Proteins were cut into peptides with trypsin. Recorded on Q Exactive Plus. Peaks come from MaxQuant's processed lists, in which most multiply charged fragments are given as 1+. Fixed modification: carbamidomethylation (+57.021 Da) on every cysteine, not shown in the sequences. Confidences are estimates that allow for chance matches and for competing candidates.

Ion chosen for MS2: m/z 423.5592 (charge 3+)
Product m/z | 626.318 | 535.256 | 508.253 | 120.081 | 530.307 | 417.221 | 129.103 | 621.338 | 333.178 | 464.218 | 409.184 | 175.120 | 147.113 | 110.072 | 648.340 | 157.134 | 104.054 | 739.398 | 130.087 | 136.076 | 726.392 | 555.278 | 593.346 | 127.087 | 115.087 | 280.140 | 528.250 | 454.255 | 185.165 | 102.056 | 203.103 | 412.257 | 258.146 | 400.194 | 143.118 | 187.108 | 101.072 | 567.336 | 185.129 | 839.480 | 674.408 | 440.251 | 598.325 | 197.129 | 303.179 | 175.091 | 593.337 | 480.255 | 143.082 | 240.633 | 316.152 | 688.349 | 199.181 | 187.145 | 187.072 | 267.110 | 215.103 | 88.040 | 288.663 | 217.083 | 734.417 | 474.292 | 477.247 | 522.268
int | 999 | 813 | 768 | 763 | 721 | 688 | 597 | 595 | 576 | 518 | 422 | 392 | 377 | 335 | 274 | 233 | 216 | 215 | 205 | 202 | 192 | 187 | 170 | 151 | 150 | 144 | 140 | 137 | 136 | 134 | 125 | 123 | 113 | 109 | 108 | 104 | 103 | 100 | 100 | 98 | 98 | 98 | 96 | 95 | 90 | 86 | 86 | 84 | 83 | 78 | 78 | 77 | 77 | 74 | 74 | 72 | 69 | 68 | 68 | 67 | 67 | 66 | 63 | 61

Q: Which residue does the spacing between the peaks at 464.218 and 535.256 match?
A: Gap 71.038: alanine (A), residue mass 71.037.

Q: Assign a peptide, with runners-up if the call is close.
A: AAHEVLLAMGEK 99%

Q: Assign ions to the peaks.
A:
| m/z | ion |
|---|---|
| 102.056 | immonium E |
| 104.054 | immonium M |
| 110.072 | immonium H |
| 115.087 | a2 |
| 129.103 | y1-H2O |
| 130.087 | y1-NH3 |
| 143.082 | b2 |
| 147.113 | y1 |
| 157.134 | internal LA-CO |
| 185.129 | internal LA |
| 187.072 | internal GE |
| 258.146 | y2-H2O |
| 267.110 | internal HE |
| 280.140 | b3 |
| 316.152 | y3-NH3 |
| 333.178 | y3 |
| 409.184 | b4 |
| 464.218 | y4 |
| 480.255 | a5 |
| 508.253 | b5 |
| 535.256 | y5 |
| 593.346 | a6 |
| 621.338 | b6 |
| 648.340 | y6 |
| 734.417 | b7 |

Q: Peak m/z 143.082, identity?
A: Ion b2 is the peak at m/z 143.082: the first 2 residues (AA), charge 1+.

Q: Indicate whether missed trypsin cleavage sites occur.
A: None were missed.

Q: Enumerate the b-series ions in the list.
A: b2, b3, b4, b5, b6 and b7.